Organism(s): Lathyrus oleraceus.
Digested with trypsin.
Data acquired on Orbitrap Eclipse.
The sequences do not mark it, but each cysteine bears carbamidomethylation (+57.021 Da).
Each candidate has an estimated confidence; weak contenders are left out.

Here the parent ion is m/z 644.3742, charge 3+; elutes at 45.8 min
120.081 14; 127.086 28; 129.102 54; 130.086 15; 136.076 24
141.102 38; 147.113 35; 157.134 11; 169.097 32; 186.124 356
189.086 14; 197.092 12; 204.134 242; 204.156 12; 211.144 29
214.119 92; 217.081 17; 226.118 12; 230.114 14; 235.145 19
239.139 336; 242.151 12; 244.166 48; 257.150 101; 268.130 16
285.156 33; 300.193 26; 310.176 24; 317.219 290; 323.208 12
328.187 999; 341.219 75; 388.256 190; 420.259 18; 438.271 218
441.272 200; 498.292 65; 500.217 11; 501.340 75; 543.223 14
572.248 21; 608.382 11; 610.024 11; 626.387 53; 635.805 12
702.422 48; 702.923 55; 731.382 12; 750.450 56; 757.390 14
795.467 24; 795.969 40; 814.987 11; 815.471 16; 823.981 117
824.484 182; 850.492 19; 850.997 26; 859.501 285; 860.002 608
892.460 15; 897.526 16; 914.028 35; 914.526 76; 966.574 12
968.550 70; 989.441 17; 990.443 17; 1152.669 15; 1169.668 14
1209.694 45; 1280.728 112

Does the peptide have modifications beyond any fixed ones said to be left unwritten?
No, none.

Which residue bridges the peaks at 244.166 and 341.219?
The gap is 97.053, which matches proline (P), residue mass 97.053.

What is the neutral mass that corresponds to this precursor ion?
1930.101 Da, found by subtracting 1.00728 from the m/z and multiplying the difference by 3.

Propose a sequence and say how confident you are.
1. NVAGSVGIIVRDPSKPPPK: high

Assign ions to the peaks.
| m/z | ion |
|---|---|
| 129.102 | y1-H2O |
| 130.086 | y1-NH3 |
| 147.113 | y1 |
| 186.124 | a2 |
| 197.092 | b2-NH3 |
| 214.119 | b2 |
| 244.166 | y2 |
| 268.130 | b3-NH3 |
| 285.156 | b3 |
| 323.208 | y3-H2O |
| 341.219 | y3 |
| 420.259 | y4-H2O |
| 438.271 | y4 |
| 702.422 | y13++ |
| 702.923 | y13++ M+1 |
| 750.450 | y7 |
| 795.467 | y15++ |
| 795.969 | y15++ M+1 |
| 815.471 | y16-NH3++ |
| 823.981 | y16++ |
| 824.484 | y16++ M+1 |
| 850.492 | y17-H2O++ |
| 850.997 | y17-H2O++ M+1 |
| 859.501 | y17++ |

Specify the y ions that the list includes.
y1, y2, y3, y4, y7, y13, y15, y16 and y17.

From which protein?
PPIase cyclophilin-type domain-containing protein (KIW84_041491, A0A9D4XD10, Pisum sativum), residues 198 to 216.

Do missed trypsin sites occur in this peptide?
Missed cleavages: 1; C-terminal to R11.

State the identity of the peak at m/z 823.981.
m/z 823.981: y16++, the last 16 residues (GSVGIIVRDPSKPPPK), charge 2+.